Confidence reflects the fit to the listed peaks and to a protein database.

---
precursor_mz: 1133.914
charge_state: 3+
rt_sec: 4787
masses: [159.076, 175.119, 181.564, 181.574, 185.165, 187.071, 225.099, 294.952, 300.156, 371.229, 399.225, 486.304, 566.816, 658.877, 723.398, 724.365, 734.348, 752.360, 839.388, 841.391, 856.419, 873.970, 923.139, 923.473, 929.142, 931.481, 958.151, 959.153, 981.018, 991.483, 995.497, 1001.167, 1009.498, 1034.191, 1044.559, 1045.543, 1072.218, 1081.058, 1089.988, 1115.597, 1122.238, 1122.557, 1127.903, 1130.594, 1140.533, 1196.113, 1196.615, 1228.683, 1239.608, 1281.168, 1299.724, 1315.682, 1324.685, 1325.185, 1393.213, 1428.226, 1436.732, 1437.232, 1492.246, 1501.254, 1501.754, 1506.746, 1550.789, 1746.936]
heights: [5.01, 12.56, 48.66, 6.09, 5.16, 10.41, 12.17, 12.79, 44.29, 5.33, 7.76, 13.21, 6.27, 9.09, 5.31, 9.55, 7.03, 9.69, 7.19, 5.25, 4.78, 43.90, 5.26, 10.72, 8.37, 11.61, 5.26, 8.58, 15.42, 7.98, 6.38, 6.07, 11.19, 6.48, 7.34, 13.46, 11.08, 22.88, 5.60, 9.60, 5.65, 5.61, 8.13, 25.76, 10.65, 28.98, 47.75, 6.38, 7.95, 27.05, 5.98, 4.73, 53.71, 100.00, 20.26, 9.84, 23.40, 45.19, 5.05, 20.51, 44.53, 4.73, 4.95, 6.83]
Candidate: GELVESHSK[Acetyl]MVAEVDMK[Acetyl]EALASGQFRPLTR
Certainty: probable, 90%
Elemental formula: C146H239N41O48S2; Calculated mass: 3398.6963 Da; Cleavages seen: 19 of 29; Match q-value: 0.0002; Observed mass: 3398.720 Da; Order not fixed by the main ion series: G1-E2, M16-K17, A19-L20, A21-R26, P27-T29
What each peak is:
y23++ isotope: 1325.185
y23++: 1324.685
y21++ isotope: 1196.615
y25++ isotope: 1437.232
y26++ isotope: 1501.754
b3: 300.156
y15++: 873.970
y21++: 1196.113
y22++: 1281.168
y20++: 1130.594
y25++: 1436.732
y19++: 1081.058
y26++: 1501.254
y24++: 1393.213
y17++: 981.018
y18++: 1045.543
y4: 486.304
y1: 175.119
SH internal: 225.099
y16++: 931.481
b9: 1009.498
b10: 1140.533
b2: 187.071
y25-NH3++: 1428.226
b7: 752.360
y10-NH3: 1115.597
a7: 724.365
y12++: 658.877
parent-H2O+++: 1127.903
b9-H2O: 991.483
b11: 1239.608
b4: 399.225
y9-NH3: 1044.559
b8: 839.388
b7-H2O: 734.348
y15: 1746.936
y27+++: 1034.191
y11-NH3: 1228.683
y10++: 566.816
y12-NH3: 1299.724
a4: 371.229
y13++: 723.398
y26-H2O++: 1492.246
a2: 159.076
y27++: 1550.789
y23-H2O++: 1315.682

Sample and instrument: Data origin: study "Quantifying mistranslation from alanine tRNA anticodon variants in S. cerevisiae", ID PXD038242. Sampled organism(s): Saccharomyces cerevisiae. The study measures how much alanine is wrongly incorporated into yeast proteins when cells express one of 57 alanine tRNAs with altered anticodons. Each strain carries a single-copy plasmid with one tRNA variant under doxycycline induction, and the proteome is analysed by LC-MS/MS to detect substitutions of the codon-specified amino acid by alanine. Experimental condition: material: cells; medium: medium lacking leucine and uracil. For digestion, trypsin was used. The mass spectrometer used was Orbitrap Eclipse, with HCD as the fragmentation method.